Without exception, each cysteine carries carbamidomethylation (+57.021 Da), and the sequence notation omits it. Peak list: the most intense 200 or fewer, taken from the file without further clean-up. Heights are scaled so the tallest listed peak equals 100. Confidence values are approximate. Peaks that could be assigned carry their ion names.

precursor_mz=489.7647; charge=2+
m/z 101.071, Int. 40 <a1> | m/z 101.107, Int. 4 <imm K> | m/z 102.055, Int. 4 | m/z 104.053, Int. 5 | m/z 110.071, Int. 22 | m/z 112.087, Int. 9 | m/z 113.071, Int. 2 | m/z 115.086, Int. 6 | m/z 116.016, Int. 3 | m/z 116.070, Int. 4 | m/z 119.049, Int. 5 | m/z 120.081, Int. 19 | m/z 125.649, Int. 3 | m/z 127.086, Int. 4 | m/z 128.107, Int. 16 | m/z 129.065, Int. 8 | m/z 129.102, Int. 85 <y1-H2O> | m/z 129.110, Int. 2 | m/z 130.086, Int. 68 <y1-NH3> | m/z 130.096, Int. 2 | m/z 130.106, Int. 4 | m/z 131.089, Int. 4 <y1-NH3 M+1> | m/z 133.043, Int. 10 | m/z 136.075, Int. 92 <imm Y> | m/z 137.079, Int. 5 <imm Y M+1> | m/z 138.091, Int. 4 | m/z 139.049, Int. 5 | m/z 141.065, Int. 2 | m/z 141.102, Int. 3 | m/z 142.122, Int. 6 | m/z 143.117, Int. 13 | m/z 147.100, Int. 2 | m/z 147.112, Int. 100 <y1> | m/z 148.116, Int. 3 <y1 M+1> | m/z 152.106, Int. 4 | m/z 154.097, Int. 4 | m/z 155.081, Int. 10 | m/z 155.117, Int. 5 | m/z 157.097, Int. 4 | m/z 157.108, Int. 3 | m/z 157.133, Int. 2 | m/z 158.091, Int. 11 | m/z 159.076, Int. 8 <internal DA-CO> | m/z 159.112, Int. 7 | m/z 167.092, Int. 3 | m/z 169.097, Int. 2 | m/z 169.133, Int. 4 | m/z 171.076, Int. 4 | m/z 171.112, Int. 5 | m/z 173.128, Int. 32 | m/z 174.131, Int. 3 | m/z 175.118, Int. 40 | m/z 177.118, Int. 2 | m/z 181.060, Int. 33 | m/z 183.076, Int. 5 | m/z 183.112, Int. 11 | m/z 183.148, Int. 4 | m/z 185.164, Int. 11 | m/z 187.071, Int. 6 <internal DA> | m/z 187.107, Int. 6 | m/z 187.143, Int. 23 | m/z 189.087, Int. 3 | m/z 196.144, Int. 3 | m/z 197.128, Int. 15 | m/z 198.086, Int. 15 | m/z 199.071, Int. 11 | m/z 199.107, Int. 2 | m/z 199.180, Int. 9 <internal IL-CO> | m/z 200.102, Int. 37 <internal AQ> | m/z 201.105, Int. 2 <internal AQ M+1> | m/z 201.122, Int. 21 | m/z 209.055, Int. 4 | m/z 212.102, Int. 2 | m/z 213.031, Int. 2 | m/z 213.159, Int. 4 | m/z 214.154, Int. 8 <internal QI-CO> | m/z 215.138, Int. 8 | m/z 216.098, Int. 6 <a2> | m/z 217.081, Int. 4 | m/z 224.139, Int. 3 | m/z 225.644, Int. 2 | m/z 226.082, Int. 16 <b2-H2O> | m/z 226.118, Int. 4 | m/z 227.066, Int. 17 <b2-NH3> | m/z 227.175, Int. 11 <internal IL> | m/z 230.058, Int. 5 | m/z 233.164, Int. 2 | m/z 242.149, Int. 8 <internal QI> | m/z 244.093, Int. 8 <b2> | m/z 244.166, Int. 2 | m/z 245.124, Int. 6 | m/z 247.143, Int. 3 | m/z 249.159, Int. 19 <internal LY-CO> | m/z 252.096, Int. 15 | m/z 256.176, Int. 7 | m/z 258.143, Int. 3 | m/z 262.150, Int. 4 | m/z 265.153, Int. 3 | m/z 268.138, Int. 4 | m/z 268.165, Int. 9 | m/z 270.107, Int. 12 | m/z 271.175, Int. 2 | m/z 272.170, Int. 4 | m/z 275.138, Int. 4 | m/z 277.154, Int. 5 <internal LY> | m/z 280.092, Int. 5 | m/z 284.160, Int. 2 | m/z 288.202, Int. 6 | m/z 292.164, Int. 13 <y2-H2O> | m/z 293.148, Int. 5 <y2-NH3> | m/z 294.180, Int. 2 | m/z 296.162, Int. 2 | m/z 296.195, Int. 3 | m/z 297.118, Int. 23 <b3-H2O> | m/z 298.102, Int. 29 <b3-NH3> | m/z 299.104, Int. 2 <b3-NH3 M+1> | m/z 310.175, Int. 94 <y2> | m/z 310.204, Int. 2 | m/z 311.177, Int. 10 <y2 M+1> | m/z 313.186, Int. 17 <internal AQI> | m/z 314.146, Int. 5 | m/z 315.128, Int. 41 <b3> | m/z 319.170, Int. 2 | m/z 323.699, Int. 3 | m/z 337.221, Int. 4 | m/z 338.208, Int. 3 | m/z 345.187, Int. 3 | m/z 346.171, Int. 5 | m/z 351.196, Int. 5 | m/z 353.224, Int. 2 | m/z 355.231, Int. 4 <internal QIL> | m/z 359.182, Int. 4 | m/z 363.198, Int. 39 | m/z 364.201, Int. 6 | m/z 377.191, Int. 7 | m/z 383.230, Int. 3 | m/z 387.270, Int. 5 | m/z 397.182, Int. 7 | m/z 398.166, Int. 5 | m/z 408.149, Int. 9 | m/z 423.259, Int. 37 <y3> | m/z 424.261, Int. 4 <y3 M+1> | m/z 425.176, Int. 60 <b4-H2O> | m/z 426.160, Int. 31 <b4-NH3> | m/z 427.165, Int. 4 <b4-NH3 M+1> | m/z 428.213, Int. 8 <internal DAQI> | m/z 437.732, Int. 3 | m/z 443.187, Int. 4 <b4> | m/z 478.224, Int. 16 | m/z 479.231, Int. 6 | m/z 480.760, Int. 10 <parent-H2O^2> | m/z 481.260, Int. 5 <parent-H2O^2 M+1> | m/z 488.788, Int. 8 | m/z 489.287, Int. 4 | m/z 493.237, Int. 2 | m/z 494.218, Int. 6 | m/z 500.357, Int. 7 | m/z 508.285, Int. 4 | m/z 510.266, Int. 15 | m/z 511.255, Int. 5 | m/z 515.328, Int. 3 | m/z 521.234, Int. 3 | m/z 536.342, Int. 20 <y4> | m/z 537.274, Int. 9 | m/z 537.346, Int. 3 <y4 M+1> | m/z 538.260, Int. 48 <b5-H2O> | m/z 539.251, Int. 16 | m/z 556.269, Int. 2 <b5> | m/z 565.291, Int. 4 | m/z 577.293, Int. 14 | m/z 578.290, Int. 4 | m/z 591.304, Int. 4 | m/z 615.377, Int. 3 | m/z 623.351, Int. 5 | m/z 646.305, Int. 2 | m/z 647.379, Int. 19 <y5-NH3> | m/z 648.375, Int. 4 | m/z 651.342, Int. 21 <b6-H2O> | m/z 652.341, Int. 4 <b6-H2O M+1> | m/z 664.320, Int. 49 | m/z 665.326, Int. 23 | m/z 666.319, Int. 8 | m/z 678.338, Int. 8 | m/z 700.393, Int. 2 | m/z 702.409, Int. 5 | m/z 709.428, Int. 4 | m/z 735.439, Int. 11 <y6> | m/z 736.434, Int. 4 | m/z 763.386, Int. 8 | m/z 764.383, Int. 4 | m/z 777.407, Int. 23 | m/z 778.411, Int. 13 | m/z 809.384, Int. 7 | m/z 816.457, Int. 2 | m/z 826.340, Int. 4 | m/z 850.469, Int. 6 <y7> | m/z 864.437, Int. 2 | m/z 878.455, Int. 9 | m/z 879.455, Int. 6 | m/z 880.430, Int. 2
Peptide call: QDAQILYK, confident, 99%
Modified residues: none | Calculated monoisotopic mass: 977.5182 Da | Precursor error: -3.4 ppm | Share of listed intensity explained: 51% | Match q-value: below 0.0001 | Precursor neutral mass: 977.515 Da | Stretches of unproven order: none
Probably mixed in: VTISVDTSR/2 at m/z 489.26, with y1 175.118, b2 201.122, y2 262.150, y3 363.198, y4 478.224, y5 577.293, y6 664.320, y7 777.407, y8 878.455

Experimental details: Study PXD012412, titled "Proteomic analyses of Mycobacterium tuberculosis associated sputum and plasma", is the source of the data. The study covers Mycobacterium tuberculosis and Homo sapiens. The sample: extract: FASP tryptic digest. Digestion protease: trypsin. MS instrument: Q Exactive | fragmentation: HCD.